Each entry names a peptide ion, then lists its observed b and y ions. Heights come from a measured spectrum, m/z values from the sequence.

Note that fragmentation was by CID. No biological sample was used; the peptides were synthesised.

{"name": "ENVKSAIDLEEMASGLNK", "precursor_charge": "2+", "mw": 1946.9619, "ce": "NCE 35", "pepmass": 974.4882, "msms": {"343.16": [6, "b3"],"374.24": [4, "y3"],"431.26": [16, "y4"],"471.26": [6, "b4"],"489.73": [3, "y9++"],"518.29": [23, "y5"],"546.27": [1, "y10++"],"550.29": [3, "b10++"],"558.29": [10, "b5"],"589.33": [20, "y6"],"614.81": [2, "b11++"],"629.33": [11, "b6"],"680.33": [2, "b12++"],"695.85": [3, "y13++"],"715.85": [23, "b13++"],"720.37": [28, "y7"],"739.36": [2, "y14++"],"742.41": [18, "b7"],"759.36": [3, "b14++"],"787.87": [2, "b15++"],"803.41": [47, "y15++"],"844.41": [7, "b16++"],"849.41": [38, "y8"],"852.95": [21, "y16++"],"857.44": [31, "b8"],"901.44": [12, "b17++"],"909.97": [16, "y17++"],"978.46": [4, "y9"],"1091.54": [68, "y10"],"1099.56": [14, "b10"],"1206.57": [100, "y11"],"1228.61": [10, "b11"],"1319.65": [47, "y12"],"1359.65": [12, "b12"],"1390.69": [42, "y13"],"1430.68": [16, "b13"],"1477.72": [97, "y14"],"1517.72": [6, "b14"],"1574.74": [5, "b15"],"1605.82": [9, "y15"],"1687.82": [9, "b16"],"1704.88": [1, "y16"],"1801.86": [4, "b17"]}}

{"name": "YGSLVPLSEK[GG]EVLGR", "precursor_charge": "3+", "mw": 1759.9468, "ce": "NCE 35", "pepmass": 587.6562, "msms": {"221.09": [4, "b2"],"232.14": [4, "y2"],"308.12": [3, "b3"],"345.22": [4, "y3"],"408.24": [2, "y6++"],"421.21": [2, "b4"],"444.29": [3, "y4"],"472.76": [2, "y7++"],"516.28": [6, "y8++"],"520.28": [11, "b5"],"573.34": [7, "y5"],"617.33": [1, "b6"],"621.35": [100, "y10++"],"659.34": [1, "b11++"],"670.88": [22, "y11++"],"727.42": [5, "y12++"],"730.41": [2, "b7"],"770.94": [25, "y13++"],"799.45": [8, "y14++"],"815.47": [1, "y6"]}}

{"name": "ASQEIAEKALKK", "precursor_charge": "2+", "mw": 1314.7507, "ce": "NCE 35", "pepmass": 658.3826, "msms": {"275.21": [14, "y2"],"287.14": [4, "b3"],"388.29": [13, "y3"],"416.18": [36, "b4"],"450.80": [4, "y8++"],"459.33": [28, "y4"],"464.74": [1, "b9++"],"515.32": [8, "y9++"],"529.26": [18, "b5"],"579.35": [30, "y10++"],"585.33": [10, "b11++"],"587.42": [45, "y5"],"600.30": [10, "b6"],"622.86": [42, "y11++"],"716.47": [28, "y6"],"729.34": [19, "b7"],"787.50": [100, "y7"],"857.44": [7, "b8"],"900.59": [53, "y8"],"928.47": [27, "b9"],"1029.63": [30, "y9"],"1041.56": [76, "b10"],"1157.69": [2, "y10"],"1169.65": [37, "b11"]}}

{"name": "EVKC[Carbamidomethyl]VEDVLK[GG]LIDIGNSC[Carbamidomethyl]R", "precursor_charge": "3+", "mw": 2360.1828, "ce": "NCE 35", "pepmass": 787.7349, "msms": {"259.13": [2, "b4++"],"268.62": [2, "y4++"],"297.13": [4, "y5++"],"308.66": [1, "b5++"],"335.15": [5, "y2"],"353.67": [2, "y6++"],"357.21": [9, "b3"],"373.18": [44, "b6++"],"411.18": [5, "y7++"],"422.18": [10, "y3"],"430.69": [5, "b7++"],"467.72": [7, "y8++"],"480.23": [2, "b8++"],"517.24": [8, "b4"],"524.27": [5, "y9++"],"536.22": [21, "y4"],"536.77": [9, "b9++"],"593.25": [96, "y5"],"616.31": [10, "b5"],"645.34": [29, "y10++"],"657.84": [21, "b10++"],"701.88": [28, "y11++"],"706.33": [81, "y6"],"714.38": [35, "b11++"],"745.35": [30, "b6"],"751.41": [28, "y12++"],"770.92": [85, "b12++"],"808.92": [7, "y13++"],"821.36": [100, "y7"],"828.44": [47, "b13++"],"860.38": [16, "b7"],"873.45": [39, "y14++"],"884.98": [26, "b14++"],"913.49": [24, "b15++"],"922.98": [7, "y15++"],"934.44": [48, "y8"],"959.45": [29, "b8"],"970.51": [9, "b16++"],"1003.00": [30, "y16++"],"1014.03": [9, "b17++"],"1047.53": [32, "y9"],"1067.04": [16, "y17++"],"1072.53": [26, "b9"],"1094.04": [7, "b18++"],"1116.58": [10, "y18++"],"1289.66": [2, "y10"],"1314.67": [6, "b10"],"1427.76": [6, "b11"]}}

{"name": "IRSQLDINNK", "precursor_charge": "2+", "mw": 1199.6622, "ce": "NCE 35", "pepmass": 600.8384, "msms": {"261.16": [9, "y2"],"270.19": [4, "b2"],"357.22": [3, "b3"],"375.20": [10, "y3"],"413.74": [1, "b7++"],"470.76": [8, "b8++"],"485.28": [8, "b4"],"488.28": [61, "y4"],"527.79": [5, "b9++"],"544.30": [2, "y9++"],"713.39": [100, "b6"],"716.39": [3, "y6"],"826.48": [33, "b7"],"844.45": [2, "y7"],"931.48": [9, "y8"],"940.52": [28, "b8"],"1054.56": [17, "b9"]}}

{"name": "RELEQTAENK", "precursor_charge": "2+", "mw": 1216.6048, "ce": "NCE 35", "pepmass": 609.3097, "msms": {"261.16": [45, "y2"],"286.15": [4, "b2"],"328.67": [1, "b5++"],"390.20": [4, "y3"],"399.24": [10, "b3"],"461.24": [9, "y4"],"479.24": [6, "b8++"],"528.28": [27, "b4"],"531.26": [4, "y9++"],"536.26": [2, "b9++"],"562.28": [12, "y5"],"656.34": [18, "b5"],"690.34": [11, "y6"],"757.38": [19, "b6"],"819.38": [3, "y7"],"828.42": [37, "b7"],"932.47": [1, "y8"],"957.46": [100, "b8"],"1061.51": [1, "y9"],"1071.51": [30, "b9"]}}

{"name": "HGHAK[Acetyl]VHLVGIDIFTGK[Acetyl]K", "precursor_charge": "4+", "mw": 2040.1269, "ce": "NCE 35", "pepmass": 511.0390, "msms": {"238.15": [3, "y4++"],"284.16": [1, "y7+++"],"311.68": [16, "y5++"],"317.22": [1, "y2"],"332.15": [1, "b3"],"341.19": [2, "b9+++"],"360.20": [2, "b10+++"],"368.22": [4, "y6++"],"373.89": [1, "y10+++"],"374.24": [20, "y3"],"397.90": [5, "b11+++"],"405.21": [2, "b7++"],"411.58": [1, "y11+++"],"425.74": [4, "y7++"],"436.24": [30, "b12+++"],"457.27": [1, "y12+++"],"461.75": [3, "b8++"],"473.93": [25, "b13+++"],"475.29": [35, "y4"],"490.29": [3, "y13+++"],"522.96": [10, "b14+++"],"539.80": [4, "b10++"],"546.99": [4, "y14+++"],"556.64": [32, "b15+++"],"560.32": [1, "y10++"],"575.65": [1, "b16+++"],"596.34": [5, "b11++"],"616.36": [2, "y16+++"],"616.87": [1, "y11++"],"622.36": [25, "y5"],"632.35": [6, "b17+++"],"635.36": [3, "y17+++"],"653.85": [100, "b12++"],"672.36": [1, "b6"],"710.40": [83, "b13++"],"735.44": [2, "y6"],"783.93": [12, "b14++"],"850.47": [1, "y7"]}}

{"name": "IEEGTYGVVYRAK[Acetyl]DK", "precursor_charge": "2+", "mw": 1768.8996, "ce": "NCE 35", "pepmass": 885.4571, "msms": {"262.14": [4, "y2"],"372.18": [3, "b3"],"429.20": [2, "b4"],"432.25": [8, "y3"],"503.28": [14, "y4"],"510.80": [2, "y8++"],"530.25": [2, "b5"],"539.31": [4, "y9++"],"620.84": [10, "y10++"],"634.32": [3, "b11++"],"659.38": [26, "y5"],"669.84": [1, "b12++"],"671.36": [17, "y11++"],"693.31": [4, "b6"],"699.87": [62, "y12++"],"750.33": [4, "b7"],"754.89": [4, "b13++"],"764.39": [100, "y13++"],"812.40": [15, "b14++"],"822.45": [53, "y6"],"828.92": [35, "y14++"],"849.40": [16, "b8"],"921.52": [70, "y7"],"948.47": [4, "b9"],"1020.58": [13, "y8"],"1077.61": [75, "y9"],"1111.53": [2, "b10"],"1240.67": [40, "y10"],"1267.63": [19, "b11"],"1338.67": [10, "b12"],"1341.72": [12, "y11"],"1398.74": [9, "y12"],"1508.77": [21, "b13"],"1527.78": [13, "y13"],"1623.80": [20, "b14"]}}

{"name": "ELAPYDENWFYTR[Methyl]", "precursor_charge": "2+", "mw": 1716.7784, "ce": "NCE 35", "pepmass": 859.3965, "msms": {"314.17": [1, "b3"],"453.25": [4, "y3"],"600.31": [6, "y4"],"702.81": [100, "y10++"],"738.33": [25, "y11++"],"786.39": [2, "y5"],"818.36": [1, "b7"],"900.44": [3, "y6"],"1029.48": [3, "y7"],"1144.51": [4, "y8"],"1307.57": [1, "y9"],"1404.62": [9, "y10"]}}

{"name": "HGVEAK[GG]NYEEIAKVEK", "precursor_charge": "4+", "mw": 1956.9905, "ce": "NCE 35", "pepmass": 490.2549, "msms": {"147.11": [1, "y1"],"195.09": [3, "b2"],"276.16": [5, "y2"],"287.68": [1, "y5++"],"294.16": [4, "b3"],"344.22": [8, "y6++"],"368.69": [17, "b6++"],"375.22": [4, "y3"],"381.51": [1, "b9+++"],"408.22": [2, "y10+++"],"408.74": [7, "y7++"],"423.20": [16, "b4"],"424.53": [6, "b10+++"],"425.71": [5, "b7++"],"462.22": [100, "b11+++"],"473.27": [19, "y8++"],"494.24": [6, "b5"],"503.32": [3, "y4"],"507.24": [4, "b8++"],"512.61": [24, "y12+++"],"554.80": [44, "y9++"],"561.62": [2, "b14+++"],"571.76": [6, "b9++"],"574.36": [7, "y5"],"588.64": [1, "y14+++"],"604.64": [5, "b15+++"],"607.65": [7, "y15+++"],"611.82": [53, "y10++"],"636.29": [8, "b10++"],"687.44": [2, "y6"],"692.83": [1, "b11++"],"728.35": [1, "b12++"],"732.89": [2, "y11++"],"736.37": [2, "b6"],"816.48": [3, "y7"],"945.53": [2, "y8"]}}

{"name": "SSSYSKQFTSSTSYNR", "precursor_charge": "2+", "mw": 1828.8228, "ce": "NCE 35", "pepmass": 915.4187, "msms": {"289.16": [2, "y2"],"452.23": [4, "y3"],"458.21": [3, "y8++"],"512.20": [4, "b5"],"539.26": [12, "y4"],"552.25": [1, "b10++"],"640.29": [18, "b6"],"659.82": [6, "y11++"],"703.34": [15, "y12++"],"727.34": [17, "y6"],"768.35": [27, "b7"],"771.34": [1, "b14++"],"784.87": [8, "y13++"],"814.37": [92, "y7"],"828.39": [23, "y14++"],"871.90": [14, "y15++"],"1016.47": [7, "b9"],"1062.49": [91, "y9"],"1103.50": [3, "b10"],"1190.53": [100, "b11"],"1291.58": [3, "b12"],"1318.64": [16, "y11"],"1378.61": [2, "b13"],"1405.67": [14, "y12"],"1541.68": [3, "b14"],"1568.73": [2, "y13"],"1655.72": [3, "b15"]}}

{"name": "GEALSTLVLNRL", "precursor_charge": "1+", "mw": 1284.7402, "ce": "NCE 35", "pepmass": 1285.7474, "msms": {"614.40": [3, "y5"],"672.36": [2, "b7"],"727.48": [5, "y6"],"771.42": [3, "b8"],"828.53": [5, "y7"],"884.51": [2, "b9"],"915.56": [5, "y8"],"1028.65": [3, "y9"],"1099.68": [100, "y10"],"1154.65": [35, "b11"]}}